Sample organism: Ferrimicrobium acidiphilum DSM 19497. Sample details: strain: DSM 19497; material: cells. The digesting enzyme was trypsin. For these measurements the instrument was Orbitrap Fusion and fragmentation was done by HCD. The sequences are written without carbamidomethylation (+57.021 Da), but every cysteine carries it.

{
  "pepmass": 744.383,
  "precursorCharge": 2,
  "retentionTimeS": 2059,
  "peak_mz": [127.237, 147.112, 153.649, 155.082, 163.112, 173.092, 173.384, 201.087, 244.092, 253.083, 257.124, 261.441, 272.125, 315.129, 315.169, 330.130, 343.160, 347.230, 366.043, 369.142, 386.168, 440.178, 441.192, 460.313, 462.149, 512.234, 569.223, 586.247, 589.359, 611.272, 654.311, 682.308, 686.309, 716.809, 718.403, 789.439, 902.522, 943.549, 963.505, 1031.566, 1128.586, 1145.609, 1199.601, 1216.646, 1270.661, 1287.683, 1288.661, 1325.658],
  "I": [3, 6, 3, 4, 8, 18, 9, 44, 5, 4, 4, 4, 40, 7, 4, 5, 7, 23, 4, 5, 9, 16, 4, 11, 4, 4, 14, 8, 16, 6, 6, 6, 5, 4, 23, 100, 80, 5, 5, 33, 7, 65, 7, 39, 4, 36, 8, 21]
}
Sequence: AEAANEIAQ(deam)EISLK
How sure: 0.99
PTMs: deamidation on Q9 | Elemental formula: C63H106N16O25 | Share of listed intensity explained: 84% | Bond coverage: 11 of 13 | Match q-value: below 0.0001 | Taxon: Ferrimicrobium acidiphilum | Stretches of unproven order: A1-E2, S12-L13
Peaks accounted for:
* 147.112 = y1
* 173.092 = a2
* 201.087 = b2
* 244.092 = internal NE
* 257.124 = internal AAN
* 272.125 = b3
* 315.129 = internal ANE
* 315.169 = a4
* 330.130 = internal AQ(deam)E
* 343.160 = b4
* 347.230 = y3
* 386.168 = internal EAAN
* 440.178 = b5-NH3
* 460.313 = y4
* 569.223 = b6-NH3
* 586.247 = b6
* 589.359 = y5
* 682.308 = b7-NH3
* 718.403 = y6
* 789.439 = y7
* 902.522 = y8
* 1031.566 = y9
* 1128.586 = y10-NH3
* 1145.609 = y10
* 1216.646 = y11
* 1270.661 = y12-NH3
* 1287.683 = y12